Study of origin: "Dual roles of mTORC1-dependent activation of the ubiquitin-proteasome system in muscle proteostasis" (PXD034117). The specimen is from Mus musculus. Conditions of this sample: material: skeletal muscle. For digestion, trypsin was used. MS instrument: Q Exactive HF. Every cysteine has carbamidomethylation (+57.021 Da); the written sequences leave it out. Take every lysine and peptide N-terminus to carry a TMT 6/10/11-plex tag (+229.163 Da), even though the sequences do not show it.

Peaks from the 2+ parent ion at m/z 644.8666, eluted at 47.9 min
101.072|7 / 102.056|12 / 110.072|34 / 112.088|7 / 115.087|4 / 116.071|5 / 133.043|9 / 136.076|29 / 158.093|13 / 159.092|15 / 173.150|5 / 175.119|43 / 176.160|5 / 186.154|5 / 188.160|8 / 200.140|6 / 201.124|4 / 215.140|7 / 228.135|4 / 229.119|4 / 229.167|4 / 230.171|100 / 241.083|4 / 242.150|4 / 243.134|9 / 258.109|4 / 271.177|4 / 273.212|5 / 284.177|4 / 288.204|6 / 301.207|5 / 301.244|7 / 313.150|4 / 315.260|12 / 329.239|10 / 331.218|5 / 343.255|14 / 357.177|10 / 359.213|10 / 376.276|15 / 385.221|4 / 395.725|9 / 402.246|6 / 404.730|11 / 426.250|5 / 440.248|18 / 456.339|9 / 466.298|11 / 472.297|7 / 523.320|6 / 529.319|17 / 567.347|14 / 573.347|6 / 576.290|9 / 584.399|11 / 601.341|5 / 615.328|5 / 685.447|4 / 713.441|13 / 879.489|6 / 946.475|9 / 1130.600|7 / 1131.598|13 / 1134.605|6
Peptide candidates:
1. IIQEWQSR | 95%
Modified residues: only the fixed ones | Formula: C55[13C]4H94N15[15N]O16 | Monoisotopic mass: 1287.7138 Da | Mass error: +3.7 ppm | Share of listed intensity explained: 42% | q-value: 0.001 | Protein match: Serine/threonine/tyrosine-interacting-like protein 2 (Styxl2, Q148W8) | Location: 388-395 | Organism: Mus musculus | Precursor neutral mass: 1287.719 Da
Marked peaks:
101.072|7 = imm. Q / 102.056|12 = imm. E / 110.072|34 = unknown / 112.088|7 = imm. R-NH3 / 115.087|4 = unknown / 116.071|5 = unknown / 133.043|9 = unknown / 136.076|29 = unknown / 158.093|13 = y1-NH3 / 159.092|15 = imm. W / 173.150|5 = unknown / 175.119|43 = y1 / 176.160|5 = unknown / 186.154|5 = unknown / 188.160|8 = unknown / 200.140|6 = unknown / 201.124|4 = unknown / 215.140|7 = unknown / 228.135|4 = unknown / 229.119|4 = unknown / 229.167|4 = unknown / 230.171|100 = whole tag / 241.083|4 = unknown / 242.150|4 = unknown / 243.134|9 = unknown / 258.109|4 = unknown / 271.177|4 = unknown / 273.212|5 = unknown / 284.177|4 = unknown / 288.204|6 = unknown / 301.207|5 = unknown / 301.244|7 = unknown / 313.150|4 = unknown / 315.260|12 = a1 / 329.239|10 = unknown / 331.218|5 = unknown / 343.255|14 = b1 / 357.177|10 = unknown / 359.213|10 = unknown / 376.276|15 = unknown / 385.221|4 = unknown / 395.725|9 = unknown / 402.246|6 = unknown / 404.730|11 = unknown / 426.250|5 = unknown / 440.248|18 = unknown / 456.339|9 = b2 / 466.298|11 = unknown / 472.297|7 = unknown / 523.320|6 = unknown / 529.319|17 = unknown / 567.347|14 = unknown / 573.347|6 = unknown / 576.290|9 = y4 / 584.399|11 = b3 / 601.341|5 = unknown / 615.328|5 = unknown / 685.447|4 = a4 / 713.441|13 = b4 / 879.489|6 = unknown / 946.475|9 = y7 / 1130.600|7 = unknown / 1131.598|13 = unknown / 1134.605|6 = unknown